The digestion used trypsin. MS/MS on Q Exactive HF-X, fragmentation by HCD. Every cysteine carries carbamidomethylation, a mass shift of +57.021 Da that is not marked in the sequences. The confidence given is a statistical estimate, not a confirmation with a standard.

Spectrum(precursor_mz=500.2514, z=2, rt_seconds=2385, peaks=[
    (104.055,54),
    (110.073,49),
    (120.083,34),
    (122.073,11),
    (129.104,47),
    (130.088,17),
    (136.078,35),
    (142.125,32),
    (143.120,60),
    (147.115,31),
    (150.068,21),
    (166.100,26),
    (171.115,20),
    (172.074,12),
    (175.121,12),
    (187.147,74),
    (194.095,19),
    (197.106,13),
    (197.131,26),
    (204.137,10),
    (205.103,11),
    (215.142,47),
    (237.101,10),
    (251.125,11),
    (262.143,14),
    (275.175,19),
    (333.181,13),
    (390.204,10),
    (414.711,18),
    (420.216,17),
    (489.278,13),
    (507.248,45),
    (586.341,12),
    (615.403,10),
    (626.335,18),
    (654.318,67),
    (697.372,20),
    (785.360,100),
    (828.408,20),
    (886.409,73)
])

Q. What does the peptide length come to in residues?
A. It contains 9 residues.

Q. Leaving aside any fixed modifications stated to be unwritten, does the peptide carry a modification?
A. None to report.

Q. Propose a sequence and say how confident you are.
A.
1) ITMFSSADK (99%)

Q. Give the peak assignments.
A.
785.36	y7
187.15	a2
886.41	y8
654.32	y6
104.06	Imm-M
215.14	b2
129.10	y1-H2O
507.25	y5
120.08	Imm-F
147.12	y1
197.13	b2-H2O
130.09	y1-NH3
420.22	y4
262.14	y2
333.18	y3

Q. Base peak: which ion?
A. m/z: 785.360 | Ion: y7 | Description: the last 7 residues (MFSSADK), charge 1+

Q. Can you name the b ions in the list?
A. b2.

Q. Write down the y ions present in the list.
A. y1, y2, y3, y4, y5, y6, y7 and y8.

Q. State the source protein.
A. Glycosyltransferase (MX635_10830, A0AAW8RCQ1, Carnobacterium divergens), residues 4 to 12; the same sequence is also encoded elsewhere (other genes: 1).